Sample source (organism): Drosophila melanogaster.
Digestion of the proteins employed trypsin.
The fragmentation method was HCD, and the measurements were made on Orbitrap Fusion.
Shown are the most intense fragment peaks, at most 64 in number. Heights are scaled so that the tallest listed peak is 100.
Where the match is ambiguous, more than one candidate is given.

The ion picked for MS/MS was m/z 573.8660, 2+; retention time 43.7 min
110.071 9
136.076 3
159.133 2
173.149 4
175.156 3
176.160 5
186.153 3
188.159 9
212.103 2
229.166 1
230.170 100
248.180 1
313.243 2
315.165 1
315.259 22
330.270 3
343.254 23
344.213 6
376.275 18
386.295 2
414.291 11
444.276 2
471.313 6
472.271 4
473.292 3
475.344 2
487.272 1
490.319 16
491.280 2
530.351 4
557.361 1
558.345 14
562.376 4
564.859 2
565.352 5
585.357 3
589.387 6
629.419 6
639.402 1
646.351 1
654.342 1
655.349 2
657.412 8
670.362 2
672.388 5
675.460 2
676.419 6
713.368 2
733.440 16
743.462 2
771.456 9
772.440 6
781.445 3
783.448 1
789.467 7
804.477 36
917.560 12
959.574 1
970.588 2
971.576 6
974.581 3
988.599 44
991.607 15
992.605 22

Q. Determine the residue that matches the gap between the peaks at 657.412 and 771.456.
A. gap=114.044; residue=asparagine (N); residue mass=114.043

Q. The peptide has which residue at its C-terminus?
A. K, lysine.

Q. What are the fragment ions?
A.
- 376.28: y1
- 490.32: y2
- 589.39: y3
- 676.42: y4
- 733.44: y5
- 804.48: y6
- 343.25: b1
- 414.29: b2
- 471.31: b3
- 558.35: b4
- 657.41: b5
- 771.46: b6
- 473.29: y2-NH3
- 639.40: b5-H2O
- 315.26: a1
- 386.30: a2
- 530.35: a4
- 629.42: a5
- 743.46: a6
- 564.86: precursor-H2O 2+
- 565.35: precursor-NH3 2+
- 315.17: int. AGSV
- 230.17: cleaved tag

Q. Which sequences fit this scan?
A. [+229.1629]-IAGSVNK[+229.1629]
Certainty: 0.99

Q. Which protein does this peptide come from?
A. RT02919p (TwdlO, Q9VBD8), residues 81 to 87.

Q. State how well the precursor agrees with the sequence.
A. By calculation the m/z is 573.8660, which means an error of 0.0 ppm.

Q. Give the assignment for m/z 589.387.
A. It is y3 at m/z 589.387: the last 3 residues (VNK), charge 1+.